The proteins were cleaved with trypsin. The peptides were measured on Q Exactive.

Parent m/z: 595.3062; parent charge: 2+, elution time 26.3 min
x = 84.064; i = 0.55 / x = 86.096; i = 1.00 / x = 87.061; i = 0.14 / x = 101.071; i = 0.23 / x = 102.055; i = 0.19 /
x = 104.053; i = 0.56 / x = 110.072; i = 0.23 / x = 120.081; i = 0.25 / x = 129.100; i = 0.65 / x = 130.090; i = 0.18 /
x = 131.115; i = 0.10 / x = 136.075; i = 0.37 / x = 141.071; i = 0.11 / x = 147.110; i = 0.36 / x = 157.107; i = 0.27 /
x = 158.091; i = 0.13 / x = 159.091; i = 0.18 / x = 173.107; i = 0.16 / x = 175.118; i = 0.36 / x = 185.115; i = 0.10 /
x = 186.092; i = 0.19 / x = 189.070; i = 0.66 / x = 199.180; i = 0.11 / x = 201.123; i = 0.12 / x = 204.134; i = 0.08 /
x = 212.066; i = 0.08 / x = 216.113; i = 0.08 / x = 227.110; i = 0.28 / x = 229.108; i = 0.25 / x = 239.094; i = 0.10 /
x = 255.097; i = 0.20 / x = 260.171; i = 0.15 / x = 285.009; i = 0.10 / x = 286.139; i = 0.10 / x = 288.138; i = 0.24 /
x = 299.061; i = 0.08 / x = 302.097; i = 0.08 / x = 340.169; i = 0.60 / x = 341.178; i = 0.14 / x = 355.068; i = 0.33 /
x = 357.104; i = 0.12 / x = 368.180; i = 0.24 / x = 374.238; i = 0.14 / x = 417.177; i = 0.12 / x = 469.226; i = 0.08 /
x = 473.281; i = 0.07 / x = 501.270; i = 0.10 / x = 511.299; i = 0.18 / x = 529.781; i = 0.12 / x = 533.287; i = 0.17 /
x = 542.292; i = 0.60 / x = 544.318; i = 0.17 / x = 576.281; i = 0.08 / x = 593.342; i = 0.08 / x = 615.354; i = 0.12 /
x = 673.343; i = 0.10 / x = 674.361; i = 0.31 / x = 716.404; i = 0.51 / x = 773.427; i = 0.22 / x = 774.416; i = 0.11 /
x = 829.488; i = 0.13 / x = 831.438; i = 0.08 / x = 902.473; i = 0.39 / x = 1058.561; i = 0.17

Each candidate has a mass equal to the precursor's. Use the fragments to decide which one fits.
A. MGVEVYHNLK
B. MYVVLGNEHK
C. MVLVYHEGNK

It is A, MGVEVYHNLK. Matched ions (b and y): 12 for A, 3 for B and 3 for C.

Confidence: very high, 99%
Assignments: 86.096 is L/I immonium | 189.070 is b2 | 104.053 is M immonium | 902.473 is y7 | 136.075 is Y immonium | 147.110 is y1 | 674.361 is y5 | 288.138 is b3 | 110.072 is H immonium | 773.427 is y6 | 102.055 is E immonium | 511.299 is y4 | 1058.561 is y9 | 374.238 is y3 | 417.177 is b4 | 529.781 is y9 2+ | 286.139 is GVE internal | 501.270 is y8 2+